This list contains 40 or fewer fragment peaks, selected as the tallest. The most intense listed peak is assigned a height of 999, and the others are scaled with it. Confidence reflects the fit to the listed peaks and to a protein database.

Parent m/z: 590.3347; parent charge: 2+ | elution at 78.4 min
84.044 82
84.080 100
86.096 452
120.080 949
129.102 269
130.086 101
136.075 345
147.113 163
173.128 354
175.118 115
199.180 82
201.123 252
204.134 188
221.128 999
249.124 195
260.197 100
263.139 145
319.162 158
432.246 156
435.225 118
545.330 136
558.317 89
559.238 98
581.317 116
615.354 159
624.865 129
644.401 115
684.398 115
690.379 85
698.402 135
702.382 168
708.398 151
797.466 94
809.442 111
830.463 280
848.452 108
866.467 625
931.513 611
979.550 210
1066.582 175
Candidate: LSIGTYLIDGK (confidence 0.99)
Modified residues: none
Theoretical neutral mass: 1178.6547 Da
Intensity explained: 47%
Cleavages seen: 10 of 10
From protein: Chlororespiratory reduction 42 (KIW84_053218, A0A9D5AIH4)
Organism: Pisum sativum
Neutral mass: 1178.655 Da
Peak annotations: 147.113 = y1 | 204.134 = y2 | 319.162 = y3 | 432.246 = y4 | 545.330 = y5 | 708.398 = y6 | 809.442 = y7 | 866.467 = y8 | 979.550 = y9 | 1066.582 = y10 | 201.123 = b2 | 129.102 = y1-18 | 130.086 = y1-17 | 690.379 = y6-18 | 848.452 = y8-18 | 173.128 = a2 | 435.225 = internal IGTY | 84.080 = Imm-K-17 | 86.096 = Imm-L/I | 136.075 = Imm-Y

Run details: The sample was obtained from Lathyrus oleraceus. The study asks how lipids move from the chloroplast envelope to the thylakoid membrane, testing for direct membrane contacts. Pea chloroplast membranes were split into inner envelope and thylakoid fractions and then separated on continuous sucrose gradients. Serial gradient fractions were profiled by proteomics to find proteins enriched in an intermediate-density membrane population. The protease here was trypsin. Instrument | Orbitrap Eclipse.